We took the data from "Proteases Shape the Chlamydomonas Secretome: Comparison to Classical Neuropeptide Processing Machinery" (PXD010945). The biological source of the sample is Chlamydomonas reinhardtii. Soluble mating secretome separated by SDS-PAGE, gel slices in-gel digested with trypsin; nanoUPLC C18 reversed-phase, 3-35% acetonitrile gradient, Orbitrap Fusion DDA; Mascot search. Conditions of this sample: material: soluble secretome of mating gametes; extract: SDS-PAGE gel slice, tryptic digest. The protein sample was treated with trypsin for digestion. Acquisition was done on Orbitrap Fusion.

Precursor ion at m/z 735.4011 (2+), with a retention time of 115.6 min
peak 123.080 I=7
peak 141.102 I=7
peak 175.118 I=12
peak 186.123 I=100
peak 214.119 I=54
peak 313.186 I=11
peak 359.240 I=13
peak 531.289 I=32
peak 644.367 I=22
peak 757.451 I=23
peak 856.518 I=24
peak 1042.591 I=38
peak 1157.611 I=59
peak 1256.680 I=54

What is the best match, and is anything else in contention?
NVVDGEVLLGDLAR
Probability: 99%
Close rivals: none

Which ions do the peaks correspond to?
a2: 186.123
y11: 1157.611
y12: 1256.680
b2: 214.119
y10: 1042.591
y5: 531.289
y8: 856.518
y7: 757.451
y6: 644.367
y3: 359.240
y1: 175.118
b3: 313.186

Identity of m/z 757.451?
Ion y7 is the peak at m/z 757.451: the last 7 residues (LLGDLAR), charge 1+.

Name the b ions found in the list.
b2 and b3.